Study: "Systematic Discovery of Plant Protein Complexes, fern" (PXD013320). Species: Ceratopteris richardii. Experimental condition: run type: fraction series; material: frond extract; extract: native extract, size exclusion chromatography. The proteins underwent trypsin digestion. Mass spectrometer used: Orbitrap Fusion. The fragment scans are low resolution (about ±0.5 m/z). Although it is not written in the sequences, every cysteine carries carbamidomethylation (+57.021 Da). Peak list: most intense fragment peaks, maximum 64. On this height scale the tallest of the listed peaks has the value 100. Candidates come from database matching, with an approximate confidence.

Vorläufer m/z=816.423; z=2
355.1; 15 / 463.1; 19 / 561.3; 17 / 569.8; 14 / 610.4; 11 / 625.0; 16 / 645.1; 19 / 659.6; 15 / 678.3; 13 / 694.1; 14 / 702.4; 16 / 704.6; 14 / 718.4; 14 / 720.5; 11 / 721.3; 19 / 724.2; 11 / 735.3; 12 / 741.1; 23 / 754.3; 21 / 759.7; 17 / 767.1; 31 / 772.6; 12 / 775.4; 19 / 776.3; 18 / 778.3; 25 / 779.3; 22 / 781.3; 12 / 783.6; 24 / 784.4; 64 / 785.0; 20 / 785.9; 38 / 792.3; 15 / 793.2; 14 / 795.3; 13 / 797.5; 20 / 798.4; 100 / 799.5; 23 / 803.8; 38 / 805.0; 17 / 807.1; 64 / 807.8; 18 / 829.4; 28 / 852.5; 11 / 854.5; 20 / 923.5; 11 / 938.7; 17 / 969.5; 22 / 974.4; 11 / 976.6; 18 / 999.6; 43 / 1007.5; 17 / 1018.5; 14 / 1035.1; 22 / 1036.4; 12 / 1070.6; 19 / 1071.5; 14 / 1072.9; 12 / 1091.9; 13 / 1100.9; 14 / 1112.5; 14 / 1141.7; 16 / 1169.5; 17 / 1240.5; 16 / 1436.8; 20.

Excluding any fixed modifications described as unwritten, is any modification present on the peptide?
Yes: oxidation on M12.

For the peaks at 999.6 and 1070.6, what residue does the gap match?
The distance between the peaks is 71.0, which fits the residue mass of alanine (A), 71.0.

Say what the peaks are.
829.4 -> y7 | 999.6 -> y9 | 1070.6 -> y10 | 1141.7 -> y11 | 645.1 -> y12^2+ | 718.4 -> y13^2+ | 767.1 -> y14^2+ | 803.8 -> b8 | 807.1 -> parent-H2O^2+ | 805.0 -> b8 iso1 | 1071.5 -> y10 iso1

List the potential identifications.
VPFFAAGISSVM[+15.9949]HPR - firm

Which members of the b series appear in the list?
b8.

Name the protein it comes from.
coproporphyrinogen oxidase (KP509_38G006300, A0A8T2Q2A6), residues 178 to 192.